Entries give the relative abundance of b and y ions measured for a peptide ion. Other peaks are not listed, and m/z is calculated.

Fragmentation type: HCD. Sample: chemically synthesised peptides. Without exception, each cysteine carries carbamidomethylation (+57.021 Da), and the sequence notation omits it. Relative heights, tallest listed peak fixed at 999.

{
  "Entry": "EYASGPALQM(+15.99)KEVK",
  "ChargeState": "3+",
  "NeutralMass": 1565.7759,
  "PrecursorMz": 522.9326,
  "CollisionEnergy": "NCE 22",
  "mzs": [147.113, 246.181, 293.113, 446.252, 530.297, 558.808, 602.324, 637.842, 719.374],
  "intensities": [10, 40, 40, 20, 250, 669, 999, 739, 20],
  "annotation": ["y1", "y2", "b2", "y7++", "y9++", "y10++", "y11++", "y12++", "y13++"]
}

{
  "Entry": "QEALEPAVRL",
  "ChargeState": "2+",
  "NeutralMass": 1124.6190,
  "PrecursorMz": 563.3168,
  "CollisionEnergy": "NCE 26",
  "mzs": [258.108, 278.184, 288.203, 329.146, 387.271, 442.230, 458.309, 497.769, 555.361, 571.272, 684.404, 797.488, 868.525, 997.568],
  "intensities": [120, 40, 30, 90, 10, 30, 20, 40, 999, 40, 300, 140, 280, 30],
  "annotation": ["b2", "y5++", "y2", "b3", "y3", "b4", "y4", "b9++", "y5", "b5", "y6", "y7", "y8", "y9"]
}

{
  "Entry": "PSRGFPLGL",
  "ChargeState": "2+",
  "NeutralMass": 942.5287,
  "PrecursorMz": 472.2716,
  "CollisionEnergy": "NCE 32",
  "mzs": [132.102, 189.123, 273.145, 302.207, 321.672, 341.193, 378.214, 398.215, 399.260, 406.724, 545.283, 642.336, 755.420, 759.451, 812.441, 846.483],
  "intensities": [320, 480, 340, 30, 999, 50, 50, 50, 80, 50, 909, 60, 529, 20, 400, 90],
  "annotation": ["y1", "y2", "b5++", "y3", "b6++", "b3", "b7++", "b4", "y4", "b8++", "b5", "b6", "b7", "y7", "b8", "y8"]
}

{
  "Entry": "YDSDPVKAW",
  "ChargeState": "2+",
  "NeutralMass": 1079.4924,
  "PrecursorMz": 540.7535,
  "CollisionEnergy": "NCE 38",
  "mzs": [205.097, 276.134, 279.098, 300.679, 366.130, 404.229, 481.157, 503.298, 578.209, 600.350, 677.278, 715.377, 802.409, 876.410, 917.436],
  "intensities": [340, 200, 979, 250, 90, 999, 100, 120, 40, 729, 30, 30, 70, 30, 80],
  "annotation": ["y1", "y2", "b2", "y5++", "b3", "y3", "b4", "y4", "b5", "y5", "b6", "y6", "y7", "b8", "y8"]
}

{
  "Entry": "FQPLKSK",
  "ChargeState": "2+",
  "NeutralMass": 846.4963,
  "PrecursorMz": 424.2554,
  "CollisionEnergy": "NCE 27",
  "mzs": [147.113, 234.145, 276.134, 286.692, 362.240, 475.324, 572.377],
  "intensities": [20, 30, 300, 40, 60, 20, 999],
  "annotation": ["y1", "y2", "b2", "y5++", "y3", "y4", "y5"]
}

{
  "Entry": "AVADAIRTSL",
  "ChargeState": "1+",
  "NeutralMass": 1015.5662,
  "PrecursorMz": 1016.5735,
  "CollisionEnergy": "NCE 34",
  "mzs": [171.113, 242.150, 357.177, 428.214, 476.283, 541.298, 660.404, 697.399, 798.447, 885.479],
  "intensities": [40, 40, 140, 290, 90, 40, 999, 190, 40, 60],
  "annotation": ["b2", "b3", "b4", "b5", "y4", "b6", "y6", "b7", "b8", "b9"]
}

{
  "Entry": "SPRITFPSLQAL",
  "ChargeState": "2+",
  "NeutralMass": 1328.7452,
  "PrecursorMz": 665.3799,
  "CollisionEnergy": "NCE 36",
  "mzs": [132.102, 185.092, 203.139, 331.198, 341.193, 351.700, 400.227, 443.743, 444.282, 454.277, 500.285, 555.325, 564.314, 599.833, 628.366, 702.393, 775.435, 799.446, 886.478, 999.562, 1127.621, 1198.658],
  "intensities": [370, 130, 210, 40, 90, 20, 90, 60, 10, 40, 50, 230, 40, 60, 50, 999, 20, 30, 929, 649, 240, 30],
  "annotation": ["y1", "b2", "y2", "y3", "b3", "b6++", "b7++", "b8++", "y4", "b4", "b9++", "b5", "b10++", "b11++", "y6", "b6", "y7", "b7", "b8", "b9", "b10", "b11"]
}

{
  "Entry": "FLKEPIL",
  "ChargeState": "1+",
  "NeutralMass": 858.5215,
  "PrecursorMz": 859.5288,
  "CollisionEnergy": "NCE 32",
  "mzs": [245.186, 261.160, 342.239, 389.255, 471.281, 518.297, 599.376, 615.350, 728.434],
  "intensities": [120, 90, 310, 150, 60, 999, 130, 60, 70],
  "annotation": ["y2", "b2", "y3", "b3", "y4", "b4", "y5", "b5", "b6"]
}

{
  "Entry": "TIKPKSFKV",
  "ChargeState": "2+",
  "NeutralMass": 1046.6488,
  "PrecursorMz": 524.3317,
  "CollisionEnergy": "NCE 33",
  "mzs": [118.086, 215.139, 246.181, 393.250, 417.266, 465.792, 480.282, 608.377, 705.429, 802.482, 833.524, 946.608],
  "intensities": [100, 280, 120, 70, 280, 200, 100, 80, 999, 60, 619, 50],
  "annotation": ["y1", "b2", "y2", "y3", "y7++", "b8++", "y4", "y5", "y6", "b7", "y7", "y8"]
}

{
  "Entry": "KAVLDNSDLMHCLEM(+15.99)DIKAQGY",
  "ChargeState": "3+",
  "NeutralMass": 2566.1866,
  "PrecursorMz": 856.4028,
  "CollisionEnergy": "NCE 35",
  "mzs": [182.081, 200.139, 239.103, 299.208, 367.161, 412.292, 438.198, 527.319, 566.293, 612.806, 641.362, 679.377, 692.821, 740.832, 749.363, 794.404, 813.884, 843.421, 887.402, 920.407, 941.440, 944.916, 956.505, 1001.458, 1070.482, 1087.545, 1224.604],
  "intensities": [999, 480, 280, 599, 240, 320, 120, 200, 559, 200, 80, 280, 280, 80, 160, 80, 200, 360, 120, 80, 80, 280, 280, 120, 160, 440, 120],
  "annotation": ["y1", "b2", "y2", "b3", "y3", "b4", "y4", "b5", "y5", "b11++", "b6", "y6", "b12++", "y12++", "b13++", "y7", "b14++", "b8", "b15++", "y15++", "y8", "b16++", "b9", "b17++", "y9", "b10", "b11"]
}

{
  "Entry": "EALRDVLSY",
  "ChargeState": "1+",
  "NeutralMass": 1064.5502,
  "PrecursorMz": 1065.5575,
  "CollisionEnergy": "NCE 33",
  "mzs": [201.087, 269.113, 314.171, 470.272, 585.299, 596.293, 684.367, 752.394, 797.452, 865.478, 884.484, 936.515],
  "intensities": [160, 90, 130, 579, 999, 50, 240, 180, 360, 140, 829, 909],
  "annotation": ["b2", "y2", "b3", "b4", "b5", "y5", "b6", "y6", "b7", "y7", "b8", "y8"]
}